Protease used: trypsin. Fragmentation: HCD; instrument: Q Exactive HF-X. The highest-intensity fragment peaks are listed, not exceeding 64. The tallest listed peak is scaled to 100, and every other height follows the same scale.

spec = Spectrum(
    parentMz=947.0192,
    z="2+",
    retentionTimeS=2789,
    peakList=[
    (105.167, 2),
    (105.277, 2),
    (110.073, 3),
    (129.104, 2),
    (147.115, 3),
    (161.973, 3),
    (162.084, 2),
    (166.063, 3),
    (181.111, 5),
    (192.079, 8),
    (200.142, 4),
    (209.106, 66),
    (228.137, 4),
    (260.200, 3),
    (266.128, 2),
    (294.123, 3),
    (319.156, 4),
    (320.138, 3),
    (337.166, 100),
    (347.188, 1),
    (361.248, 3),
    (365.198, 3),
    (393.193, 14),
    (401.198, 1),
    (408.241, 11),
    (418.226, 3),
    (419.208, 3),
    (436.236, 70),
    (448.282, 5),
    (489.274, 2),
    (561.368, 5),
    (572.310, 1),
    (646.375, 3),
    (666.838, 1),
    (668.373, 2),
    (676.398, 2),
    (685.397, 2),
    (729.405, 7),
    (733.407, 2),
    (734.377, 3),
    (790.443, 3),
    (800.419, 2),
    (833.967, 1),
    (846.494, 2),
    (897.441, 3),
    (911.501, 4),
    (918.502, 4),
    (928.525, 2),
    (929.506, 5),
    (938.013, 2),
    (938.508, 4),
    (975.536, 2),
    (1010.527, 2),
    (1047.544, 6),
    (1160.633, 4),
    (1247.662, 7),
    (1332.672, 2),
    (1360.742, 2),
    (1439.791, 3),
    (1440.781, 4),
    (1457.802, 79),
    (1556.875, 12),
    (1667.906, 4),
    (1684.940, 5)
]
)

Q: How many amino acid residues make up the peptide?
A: Length: 17 residues.

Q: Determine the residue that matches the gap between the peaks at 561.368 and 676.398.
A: They sit 115.030 apart, and that matches aspartate (D) (residue mass 115.027).

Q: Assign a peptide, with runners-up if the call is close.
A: AHQVPLSLEQNDLSTLK
P(correct): 0.99

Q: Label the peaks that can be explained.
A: b3 = 337.166; y13 = 1457.802; b4 = 436.236; b2 = 209.106; y14 = 1556.875; a4 = 408.241; y11 = 1247.662; y13^2 = 729.405; y9 = 1047.544; y15 = 1684.940; y5 = 561.368; a2 = 181.111; y4 = 448.282; internal-QV-CO = 200.142; prec-NH3^2 = 938.508; b3-H2O = 319.156; y16^2 = 911.501; y10 = 1160.633; y8 = 918.502; y15-NH3 = 1667.906; internal-QV = 228.137; y13-NH3 = 1440.781; y1 = 147.115; internal-HQV = 365.198; y13-H2O = 1439.791; b3-NH3 = 320.138; b6 = 646.375; immonium H = 110.073; y3 = 361.248; y2 = 260.200; y7 = 790.443; b4-NH3 = 419.208; b4-H2O = 418.226; prec-H2O^2 = 938.013; internal-HQ = 266.128; y1-H2O = 129.104; b12 = 1332.672; b8 = 846.494; y12 = 1360.742; y6 = 676.398; internal-PLSLEQ = 668.373; b9 = 975.536; b7 = 733.407; y15-H2O^2 = 833.967; y10-NH3^2 = 572.310; b12^2 = 666.838

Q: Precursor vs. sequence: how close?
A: The calculated m/z is 947.0074, so the error is +12.4 ppm.